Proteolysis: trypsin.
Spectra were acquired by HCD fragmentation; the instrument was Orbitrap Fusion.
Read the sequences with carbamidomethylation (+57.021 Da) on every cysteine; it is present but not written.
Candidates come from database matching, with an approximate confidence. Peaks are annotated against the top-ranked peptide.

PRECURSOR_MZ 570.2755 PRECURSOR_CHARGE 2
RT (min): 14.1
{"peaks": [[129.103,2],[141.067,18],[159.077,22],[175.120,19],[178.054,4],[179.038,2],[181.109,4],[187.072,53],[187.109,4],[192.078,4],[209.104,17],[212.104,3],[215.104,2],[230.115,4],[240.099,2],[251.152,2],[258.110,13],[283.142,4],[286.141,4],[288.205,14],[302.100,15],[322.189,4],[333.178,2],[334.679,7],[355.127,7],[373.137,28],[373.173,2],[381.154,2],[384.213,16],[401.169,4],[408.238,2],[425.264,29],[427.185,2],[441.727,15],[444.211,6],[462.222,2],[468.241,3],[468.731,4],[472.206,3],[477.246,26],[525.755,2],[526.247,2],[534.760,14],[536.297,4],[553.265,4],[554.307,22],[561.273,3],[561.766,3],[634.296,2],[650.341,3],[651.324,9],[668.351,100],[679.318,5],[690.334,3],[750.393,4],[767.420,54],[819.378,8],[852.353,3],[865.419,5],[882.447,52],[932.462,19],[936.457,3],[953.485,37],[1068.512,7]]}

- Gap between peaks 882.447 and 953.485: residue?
  The match is alanine (A): gap 71.038, residue mass 71.037.

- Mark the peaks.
  a2: 159.077
y1: 175.120
b2: 187.072
int. DV-28: 187.109
int. DV: 215.104
a3: 230.115
b3-18: 240.099
int. HL: 251.152
b3: 258.110
int. ADV: 286.141
y2: 288.205
int. DAD: 302.100
y5^2+: 334.679
b4-18: 355.127
b4: 373.137
int. NEH: 381.154
y6^2+: 384.213
int. DADV: 401.169
y3-17: 408.238
y3: 425.264
y7^2+: 441.727
a5: 444.211
y8-18^2+: 468.241
y8-17^2+: 468.731
b5: 472.206
y8^2+: 477.246
y9-18^2+: 525.755
y9-17^2+: 526.247
y9^2+: 534.760
y4-18: 536.297
y4: 554.307
precursor-18^2+: 561.273
precursor-17^2+: 561.766
y5-18: 650.341
y5-17: 651.324
y5: 668.351
y6-17: 750.393
y6: 767.420
b8: 852.353
y7-17: 865.419
y7: 882.447
y8-17: 936.457
y8: 953.485
y9: 1068.512

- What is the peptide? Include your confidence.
  ADADVNEHLR - 99%

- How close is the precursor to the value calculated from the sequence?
  From the calculated m/z, 570.2756, an error of -0.2 ppm follows.

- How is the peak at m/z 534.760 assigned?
  That's y9^2+ at m/z 534.760, in other words the last 9 residues (DADVNEHLR), charge 2+.